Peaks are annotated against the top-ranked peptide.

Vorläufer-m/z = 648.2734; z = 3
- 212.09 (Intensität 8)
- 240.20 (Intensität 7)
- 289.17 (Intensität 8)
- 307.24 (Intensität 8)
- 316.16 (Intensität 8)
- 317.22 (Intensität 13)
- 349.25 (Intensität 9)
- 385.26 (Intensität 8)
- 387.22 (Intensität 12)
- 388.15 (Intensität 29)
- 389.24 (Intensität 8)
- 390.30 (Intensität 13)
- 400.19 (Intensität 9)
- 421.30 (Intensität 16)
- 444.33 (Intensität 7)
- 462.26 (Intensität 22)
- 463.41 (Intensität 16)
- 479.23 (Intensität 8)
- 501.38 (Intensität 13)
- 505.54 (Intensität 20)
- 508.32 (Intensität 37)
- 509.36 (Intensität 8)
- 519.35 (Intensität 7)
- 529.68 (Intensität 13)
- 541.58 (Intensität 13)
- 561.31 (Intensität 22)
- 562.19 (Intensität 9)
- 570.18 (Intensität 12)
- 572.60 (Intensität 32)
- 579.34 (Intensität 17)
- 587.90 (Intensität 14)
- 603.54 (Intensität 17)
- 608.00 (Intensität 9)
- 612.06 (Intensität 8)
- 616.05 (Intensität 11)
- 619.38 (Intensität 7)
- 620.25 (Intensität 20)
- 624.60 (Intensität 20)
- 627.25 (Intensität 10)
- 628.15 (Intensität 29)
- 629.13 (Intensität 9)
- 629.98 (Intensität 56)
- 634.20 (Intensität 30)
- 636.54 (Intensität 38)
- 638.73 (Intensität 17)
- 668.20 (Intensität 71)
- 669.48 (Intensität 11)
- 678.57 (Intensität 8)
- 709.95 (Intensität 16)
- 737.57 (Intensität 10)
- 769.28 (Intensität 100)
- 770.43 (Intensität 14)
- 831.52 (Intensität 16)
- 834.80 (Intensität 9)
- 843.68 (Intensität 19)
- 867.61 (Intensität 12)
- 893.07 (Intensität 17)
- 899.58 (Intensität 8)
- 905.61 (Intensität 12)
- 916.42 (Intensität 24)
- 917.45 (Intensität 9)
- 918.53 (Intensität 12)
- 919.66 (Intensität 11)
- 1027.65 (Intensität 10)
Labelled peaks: y2 +C(+57.02)K = 307.24, y3 +N = 421.30, y4 +S = 508.32, y5 +C(+57.02) = 668.20, y6 +T = 769.28, y6^2 = 385.26, y7 +F = 916.42, y12^2 = 843.68, y13^2 +V = 893.07, b4 = 444.33, b7 +HK(+43.01)D = 867.61, b8 +C(+57.02) = 1027.65, y2-H2O = 289.17, b3-H2O = 240.20, y4 13C = 509.36, y6 13C = 770.43, y7 13C = 917.45
Proposed peptide: GTVWHK(+43.01)DC(+57.02)FTC(+57.02)SNC(+57.02)K
Conf.: strong
Runners-up: none
Modified residues: carbamylation on K6, carbamidomethylation on C8, carbamidomethylation on C11 and carbamidomethylation on C14; Calculated monoisotopic mass: 1941.7920 Da; Precursor error: +3.3 ppm; Share of listed intensity explained: 34%; Backbone bonds with an ion: 10 of 14; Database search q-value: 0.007; Stretches of unproven order: G1-T2, H5-D7, C14-K15

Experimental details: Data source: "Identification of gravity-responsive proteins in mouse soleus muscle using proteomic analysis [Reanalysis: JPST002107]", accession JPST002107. The sample was prepared from Mus musculus. The proteins were cleaved with trypsin. Spectra were recorded on LTQ Orbitrap Elite using CID fragmentation. Fragment tolerance: 0.5 m/z.